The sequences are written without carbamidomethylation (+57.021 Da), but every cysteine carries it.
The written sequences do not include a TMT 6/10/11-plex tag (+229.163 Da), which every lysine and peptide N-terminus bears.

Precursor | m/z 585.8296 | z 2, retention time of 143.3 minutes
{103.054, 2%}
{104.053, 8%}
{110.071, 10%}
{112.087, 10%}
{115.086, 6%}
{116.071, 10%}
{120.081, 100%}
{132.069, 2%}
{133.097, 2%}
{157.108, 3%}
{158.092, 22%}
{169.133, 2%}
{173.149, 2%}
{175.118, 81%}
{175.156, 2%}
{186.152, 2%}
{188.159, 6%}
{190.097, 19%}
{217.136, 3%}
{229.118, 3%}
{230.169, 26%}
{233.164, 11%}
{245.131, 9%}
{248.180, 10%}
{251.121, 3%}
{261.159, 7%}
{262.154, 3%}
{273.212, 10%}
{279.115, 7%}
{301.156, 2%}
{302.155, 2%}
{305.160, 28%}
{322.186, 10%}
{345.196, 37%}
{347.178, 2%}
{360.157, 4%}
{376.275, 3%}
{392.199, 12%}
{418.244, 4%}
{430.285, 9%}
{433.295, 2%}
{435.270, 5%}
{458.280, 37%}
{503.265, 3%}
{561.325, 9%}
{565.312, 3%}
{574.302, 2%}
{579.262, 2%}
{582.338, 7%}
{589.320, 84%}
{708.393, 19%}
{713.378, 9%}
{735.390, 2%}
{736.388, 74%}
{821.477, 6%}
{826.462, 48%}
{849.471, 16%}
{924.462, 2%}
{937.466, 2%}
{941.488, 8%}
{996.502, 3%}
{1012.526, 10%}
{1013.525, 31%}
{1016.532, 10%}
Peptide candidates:
  DLMFIFR (prob. 80%)
  DIMFLFR (prob. 20%)
Mass alone cannot separate the I and L versions.
Measured neutral mass: 1169.645 Da
Fragment annotation for the first candidate: 104.053 Imm-M; 112.087 Imm-R-NH3; 120.081 Imm-F; 157.108 y1-H2O; 158.092 y1-NH3; 175.118 y1; 217.136 int LM-CO; 230.169 whole tag; 233.164 int FI-CO; 245.131 int LM; 251.121 int MF-CO; 261.159 int FI; 279.115 int MF; 305.160 y2-NH3; 322.186 y2; 345.196 b1; 392.199 int LMF; 418.244 y3-NH3; 430.285 a2; 435.270 y3; 458.280 b2; 561.325 a3; 565.312 y4-NH3; 582.338 y4; 589.320 b3; 708.393 a4; 713.378 y5; 736.388 b4; 821.477 a5; 826.462 y6; 849.471 b5

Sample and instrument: Sample species: Mus musculus. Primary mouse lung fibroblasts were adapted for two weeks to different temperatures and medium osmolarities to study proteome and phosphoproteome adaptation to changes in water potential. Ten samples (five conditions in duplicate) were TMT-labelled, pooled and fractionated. Conditions of this sample: material: primary lung fibroblasts; tmt channels: control, hypoosmotic, hyperosmotic, low temperature, high temperature (duplicates) mixed in one run. Protease: trypsin. Precursors were fragmented using HCD; instrument: Q Exactive.